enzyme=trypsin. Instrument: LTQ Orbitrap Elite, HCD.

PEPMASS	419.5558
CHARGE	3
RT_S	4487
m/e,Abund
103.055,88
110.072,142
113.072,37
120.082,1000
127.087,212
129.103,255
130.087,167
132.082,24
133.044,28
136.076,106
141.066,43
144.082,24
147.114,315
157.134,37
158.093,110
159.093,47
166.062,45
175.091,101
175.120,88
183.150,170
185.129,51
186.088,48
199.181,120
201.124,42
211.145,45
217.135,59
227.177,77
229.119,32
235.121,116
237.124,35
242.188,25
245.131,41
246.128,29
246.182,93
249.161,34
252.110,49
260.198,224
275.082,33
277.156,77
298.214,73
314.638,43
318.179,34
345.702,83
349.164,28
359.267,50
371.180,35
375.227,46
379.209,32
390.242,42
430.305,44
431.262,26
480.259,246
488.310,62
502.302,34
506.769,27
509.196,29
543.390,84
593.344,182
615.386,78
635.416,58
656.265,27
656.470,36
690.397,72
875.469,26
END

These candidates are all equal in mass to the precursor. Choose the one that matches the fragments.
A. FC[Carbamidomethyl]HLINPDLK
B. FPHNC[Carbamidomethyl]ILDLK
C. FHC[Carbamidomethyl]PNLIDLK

Option: B; peptide: FPHNC[Carbamidomethyl]ILDLK.

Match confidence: 0.99
Ion assignments: 147.114 y1 | 260.198 y2 | 375.227 y3 | 488.310 y4 | 875.469 y7 | 506.769 y8(2+) | 245.131 b2 | 656.265 b5 | 129.103 y1-H2O | 130.087 y1-NH3 | 242.188 y2-H2O | 217.135 a2 | 349.164 int(PHN) | 509.196 int(PHNC[Carbamidomethyl]) | 110.072 Imm-H | 120.082 Imm-F | 133.044 Imm-C(cam)